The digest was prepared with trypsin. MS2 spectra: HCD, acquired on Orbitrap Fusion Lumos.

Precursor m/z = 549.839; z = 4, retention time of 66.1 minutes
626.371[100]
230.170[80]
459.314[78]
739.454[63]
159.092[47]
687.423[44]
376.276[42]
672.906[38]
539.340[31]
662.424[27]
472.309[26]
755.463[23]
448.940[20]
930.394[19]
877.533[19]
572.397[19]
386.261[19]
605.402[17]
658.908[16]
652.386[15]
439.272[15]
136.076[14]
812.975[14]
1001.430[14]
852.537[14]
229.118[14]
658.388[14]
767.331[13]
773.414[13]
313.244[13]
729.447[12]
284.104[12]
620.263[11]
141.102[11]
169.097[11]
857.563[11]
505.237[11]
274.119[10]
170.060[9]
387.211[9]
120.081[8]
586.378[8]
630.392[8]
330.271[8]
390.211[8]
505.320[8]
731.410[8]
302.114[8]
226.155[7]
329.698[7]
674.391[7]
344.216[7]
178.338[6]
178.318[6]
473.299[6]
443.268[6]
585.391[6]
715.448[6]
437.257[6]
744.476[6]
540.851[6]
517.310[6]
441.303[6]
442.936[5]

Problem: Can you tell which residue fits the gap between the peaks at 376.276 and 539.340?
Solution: That is a gap of 163.064, so it matches tyrosine (Y) (residue mass 163.063).

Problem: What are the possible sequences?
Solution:
- TK[TMT6plex]IDWNK[TMT6plex]ILSYK[TMT6plex], near certain

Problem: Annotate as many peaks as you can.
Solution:
immonium Y: 136.076
immonium W: 159.092
int. ID: 229.118
intact tag: 230.170
int. DW-CO: 274.119
int. DW: 302.114
b(4)++: 344.216
y(1): 376.276
b(5)++: 437.257
b(2)-H2O: 441.303
b(7)+++: 448.940
b(2): 459.314
int. NK[TMT6plex]: 472.309
y(2): 539.340
b(3): 572.397
int. NK[TMT6plex]I: 585.391
int. K[TMT6plex]ID: 586.378
y(6)++: 605.402
y(3): 626.371
int. WNK[TMT6plex]: 658.388
y(7)++: 662.424
b(7)++: 672.906
b(4): 687.423
b(8)++: 729.447
y(4): 739.454
y(8)++: 755.463
int. DWNK[TMT6plex]: 773.414
y(9)++: 812.975
y(5): 852.537

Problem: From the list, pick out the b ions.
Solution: b2, b3, b4, b5, b7 and b8.